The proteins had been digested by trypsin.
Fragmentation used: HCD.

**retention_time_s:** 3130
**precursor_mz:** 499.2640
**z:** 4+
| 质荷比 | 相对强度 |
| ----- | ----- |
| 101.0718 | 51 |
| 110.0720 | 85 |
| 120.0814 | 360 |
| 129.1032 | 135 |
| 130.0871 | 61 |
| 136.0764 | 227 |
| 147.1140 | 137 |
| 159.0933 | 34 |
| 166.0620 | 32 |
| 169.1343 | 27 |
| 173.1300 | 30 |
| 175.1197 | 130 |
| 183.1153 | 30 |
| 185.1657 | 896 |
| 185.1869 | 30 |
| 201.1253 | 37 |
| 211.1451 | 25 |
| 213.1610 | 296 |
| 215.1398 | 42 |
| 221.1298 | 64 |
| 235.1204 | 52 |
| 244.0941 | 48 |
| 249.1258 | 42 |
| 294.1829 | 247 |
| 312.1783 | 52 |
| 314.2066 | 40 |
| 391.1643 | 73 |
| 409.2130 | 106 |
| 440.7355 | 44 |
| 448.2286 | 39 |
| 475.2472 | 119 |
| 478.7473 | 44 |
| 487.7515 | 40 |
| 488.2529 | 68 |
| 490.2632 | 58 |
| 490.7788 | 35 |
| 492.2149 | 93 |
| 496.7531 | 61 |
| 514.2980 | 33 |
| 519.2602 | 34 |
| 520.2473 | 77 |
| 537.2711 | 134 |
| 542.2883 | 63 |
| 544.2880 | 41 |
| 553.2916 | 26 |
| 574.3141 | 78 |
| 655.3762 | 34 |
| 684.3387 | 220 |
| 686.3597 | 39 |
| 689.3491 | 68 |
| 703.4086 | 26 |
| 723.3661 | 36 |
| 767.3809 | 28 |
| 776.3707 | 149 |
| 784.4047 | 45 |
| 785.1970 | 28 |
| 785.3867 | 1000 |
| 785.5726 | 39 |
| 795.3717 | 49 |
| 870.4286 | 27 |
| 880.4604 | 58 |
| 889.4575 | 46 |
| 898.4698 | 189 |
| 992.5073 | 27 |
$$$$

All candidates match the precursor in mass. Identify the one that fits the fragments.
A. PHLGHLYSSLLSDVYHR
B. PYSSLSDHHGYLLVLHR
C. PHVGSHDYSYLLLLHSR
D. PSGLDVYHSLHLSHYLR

(A)
Totals of matched b and y ions: 14 for A, 3 for B, 3 for C and 1 for D.

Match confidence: very high
Marked peaks: imm H = 110.07 | imm Y = 136.08 | y1 = 175.12 | b2 = 235.12 | y2 = 312.18 | int SLL = 314.21 | y15++++ = 440.74 | y3 = 475.25 | b9-H2O++ = 487.75 | b9++ = 496.75 | b5 = 542.29 | b10-H2O++ = 544.29 | b10++ = 553.29 | y4 = 574.31 | b6 = 655.38 | y5 = 689.35 | y6 = 776.37 | y15++ = 880.46 | y7 = 889.46 | b9 = 992.51